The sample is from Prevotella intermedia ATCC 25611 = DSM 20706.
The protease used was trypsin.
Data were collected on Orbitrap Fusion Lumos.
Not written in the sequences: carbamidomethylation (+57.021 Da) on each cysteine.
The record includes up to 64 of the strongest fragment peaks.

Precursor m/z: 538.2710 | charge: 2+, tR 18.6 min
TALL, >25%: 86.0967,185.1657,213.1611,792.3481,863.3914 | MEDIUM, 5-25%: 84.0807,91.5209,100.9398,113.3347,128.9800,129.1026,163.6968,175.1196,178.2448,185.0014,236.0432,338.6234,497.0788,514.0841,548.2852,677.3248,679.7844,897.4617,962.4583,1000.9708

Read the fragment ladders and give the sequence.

Precursor m/z 538.2710, charge 2+, neutral mass 1074.527 Da.

y series, read from the C-terminus, beginning at water plus a proton (19.018):
y1 175.1196: +156.1018 = R
y(n) 548.2852: +373.1656 = an unresolved gap
y(n) 677.3248: +129.0396 = E
y(n) 792.3481: +115.0233 = D
y(n) 863.3914: +71.0433 = A
y(n) 962.4583: +99.0669 = V
From the last y ion up to MH+: 113.08 = L/I

So far the sequence reads LVADE[373.1656]R, with masses in place of the unread parts. I and L are not distinguished.

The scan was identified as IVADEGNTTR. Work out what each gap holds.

Gap 373.1656 -> GNTT (373.160)
Whole peptide: calculated 1074.531 Da, measured 1074.527.

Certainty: 99%
Fragment annotation: y(1) = 175.1196, y(5) = 548.2852, y(6) = 677.3248, y(7) = 792.3481, y(8) = 863.3914, y(9) = 962.4583, b(2) = 213.1611, a(2) = 185.1657, immonium L/I = 86.0967